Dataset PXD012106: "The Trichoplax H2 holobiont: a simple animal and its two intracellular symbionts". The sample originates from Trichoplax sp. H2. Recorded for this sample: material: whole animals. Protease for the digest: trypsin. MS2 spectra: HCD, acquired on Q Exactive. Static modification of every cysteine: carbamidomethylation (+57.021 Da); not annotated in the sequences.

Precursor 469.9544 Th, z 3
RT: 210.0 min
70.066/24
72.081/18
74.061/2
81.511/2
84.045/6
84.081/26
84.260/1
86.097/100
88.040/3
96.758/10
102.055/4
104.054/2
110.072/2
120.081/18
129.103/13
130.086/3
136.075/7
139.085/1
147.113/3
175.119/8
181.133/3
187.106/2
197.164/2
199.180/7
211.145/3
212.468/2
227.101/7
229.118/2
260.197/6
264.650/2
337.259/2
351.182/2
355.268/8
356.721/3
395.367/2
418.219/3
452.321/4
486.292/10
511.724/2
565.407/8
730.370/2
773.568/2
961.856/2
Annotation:
ion	m/z
y1	147.113
y1(2+)	74.061
y2	260.197
y4	486.292
y6	730.370
b3	355.268
b4	452.321
b5	565.407
y1-18	129.103
y1-17	130.086
b3-18	337.259
IP internal	211.145
EP internal	227.101
LD internal	229.118
Imm-P	70.066
Imm-E-18	84.045
Imm-K-17	84.081
Imm-L/I	86.097
Imm-D	88.040
Imm-E	102.055
Top hit: KIIPLLDEPELK
Confidence: 0.99
Mods: none | Share of listed intensity explained: 70% | Measured neutral mass: 1406.841 Da | Residues the ladder does not order: K1-I3, D7-E8, P9-E10